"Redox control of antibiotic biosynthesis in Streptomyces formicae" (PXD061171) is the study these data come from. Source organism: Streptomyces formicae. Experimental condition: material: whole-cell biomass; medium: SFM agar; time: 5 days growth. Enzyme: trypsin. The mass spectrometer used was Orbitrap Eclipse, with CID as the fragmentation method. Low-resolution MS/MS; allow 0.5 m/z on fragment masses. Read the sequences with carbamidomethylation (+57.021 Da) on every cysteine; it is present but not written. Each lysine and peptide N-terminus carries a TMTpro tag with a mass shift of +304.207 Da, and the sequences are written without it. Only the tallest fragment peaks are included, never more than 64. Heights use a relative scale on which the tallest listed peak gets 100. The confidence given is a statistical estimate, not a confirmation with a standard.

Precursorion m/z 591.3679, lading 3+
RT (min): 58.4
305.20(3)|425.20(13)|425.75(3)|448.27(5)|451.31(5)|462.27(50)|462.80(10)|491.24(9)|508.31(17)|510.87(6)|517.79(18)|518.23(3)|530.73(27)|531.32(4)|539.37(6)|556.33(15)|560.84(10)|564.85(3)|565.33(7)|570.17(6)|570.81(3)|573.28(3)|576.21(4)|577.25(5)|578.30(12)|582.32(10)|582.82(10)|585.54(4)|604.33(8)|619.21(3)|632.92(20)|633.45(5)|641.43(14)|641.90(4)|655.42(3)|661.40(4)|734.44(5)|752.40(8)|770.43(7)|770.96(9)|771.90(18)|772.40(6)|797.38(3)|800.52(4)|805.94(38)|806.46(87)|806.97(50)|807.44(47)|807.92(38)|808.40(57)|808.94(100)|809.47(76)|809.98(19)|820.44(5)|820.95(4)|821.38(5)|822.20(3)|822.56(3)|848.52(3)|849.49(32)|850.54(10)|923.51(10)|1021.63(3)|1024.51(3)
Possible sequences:
1) GEKPPFGK 99%
PTMs: only the fixed ones
Error: +0.3 ppm
Matched intensity: 20%
Cleavages seen: 6 of 7
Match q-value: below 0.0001
Protein match: Beta-galactosidase (KY5_7374, A0A291QLF4)
Taxon: Streptomyces formicae
Order not fixed by the main ion series: G1-E2
Ion assignments: 451.31 is y1, 508.31 is y2, 655.42 is y3, 752.40 is y4, 849.49 is y5, 425.20 is y5++, 641.43 is y6++, 491.24 is b2, 923.51 is b3, 462.27 is b3++, 510.87 is b4++, 632.92 is b6++, 661.40 is b7++, 850.54 is y5 isotope